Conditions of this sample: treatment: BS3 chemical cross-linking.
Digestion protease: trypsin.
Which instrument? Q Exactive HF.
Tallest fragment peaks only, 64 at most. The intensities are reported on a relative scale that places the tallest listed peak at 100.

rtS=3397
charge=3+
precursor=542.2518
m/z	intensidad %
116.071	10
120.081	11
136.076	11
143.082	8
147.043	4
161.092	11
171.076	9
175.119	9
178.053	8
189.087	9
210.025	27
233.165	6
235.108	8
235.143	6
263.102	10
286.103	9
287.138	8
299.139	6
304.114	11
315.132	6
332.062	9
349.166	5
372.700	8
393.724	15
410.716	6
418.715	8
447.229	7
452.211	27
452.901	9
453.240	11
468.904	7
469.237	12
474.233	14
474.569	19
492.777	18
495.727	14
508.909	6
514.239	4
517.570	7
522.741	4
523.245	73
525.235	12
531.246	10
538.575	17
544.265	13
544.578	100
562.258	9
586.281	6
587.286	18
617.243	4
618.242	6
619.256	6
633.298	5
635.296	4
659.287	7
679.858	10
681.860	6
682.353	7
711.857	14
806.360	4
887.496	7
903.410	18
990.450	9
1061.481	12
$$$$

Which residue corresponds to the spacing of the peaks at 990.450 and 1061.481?
Measured gap 71.031 versus residue mass 71.037: a match to alanine (A).

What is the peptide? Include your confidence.
STDFIASPFDHMTR
Reliability: 99%

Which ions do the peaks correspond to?
175.119 -> y1; 544.265 -> y4; 659.287 -> y5; 806.360 -> y6; 903.410 -> y7; 452.211 -> y7++; 990.450 -> y8; 495.727 -> y8++; 1061.481 -> y9; 531.246 -> y9++; 189.087 -> b2; 304.114 -> b3; 171.076 -> b2-H2O; 286.103 -> b3-H2O; 161.092 -> a2; 120.081 -> imm F